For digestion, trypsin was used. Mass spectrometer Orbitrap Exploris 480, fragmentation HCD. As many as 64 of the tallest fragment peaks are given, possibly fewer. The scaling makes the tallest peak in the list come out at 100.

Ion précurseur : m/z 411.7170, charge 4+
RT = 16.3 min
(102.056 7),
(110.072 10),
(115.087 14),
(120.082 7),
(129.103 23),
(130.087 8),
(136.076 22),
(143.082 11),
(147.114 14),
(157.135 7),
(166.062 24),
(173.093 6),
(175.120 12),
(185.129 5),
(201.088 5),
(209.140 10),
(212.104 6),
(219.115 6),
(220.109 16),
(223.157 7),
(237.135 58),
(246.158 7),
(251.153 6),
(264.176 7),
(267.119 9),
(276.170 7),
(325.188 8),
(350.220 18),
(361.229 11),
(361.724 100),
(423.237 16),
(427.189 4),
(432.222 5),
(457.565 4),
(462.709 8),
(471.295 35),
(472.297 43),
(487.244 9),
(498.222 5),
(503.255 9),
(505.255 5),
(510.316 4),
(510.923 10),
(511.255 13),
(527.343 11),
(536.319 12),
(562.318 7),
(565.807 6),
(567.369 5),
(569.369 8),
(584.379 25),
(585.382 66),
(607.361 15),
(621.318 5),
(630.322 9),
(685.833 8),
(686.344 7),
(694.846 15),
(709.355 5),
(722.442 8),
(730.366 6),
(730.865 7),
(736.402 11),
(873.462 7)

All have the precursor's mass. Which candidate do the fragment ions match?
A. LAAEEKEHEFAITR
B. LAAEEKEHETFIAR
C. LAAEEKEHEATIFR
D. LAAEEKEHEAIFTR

D; LAAEEKEHEAIFTR. Compare the matched b and y ions: 12 for A, 12 for B, 12 for C and 14 for D.

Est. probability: 99%
Peak identities: 423.237 y3, 607.361 y5, 694.846 y11^2+, 511.255 y13^3+ 13C, 175.120 y1, 536.319 y4, 736.402 y6, 510.923 y13^3+, 110.072 imm. H, 630.322 y10^2+, 487.244 y12^3+, 685.833 y11-18^2+, 102.056 imm. E, 276.170 y2, 686.344 y11-17^2+, 120.082 imm. F, 873.462 y7, 157.135 a2, 730.865 y12^2+ 13C, 730.366 y12^2+, 565.807 y9^2+, 621.318 y10-18^2+, 185.129 b2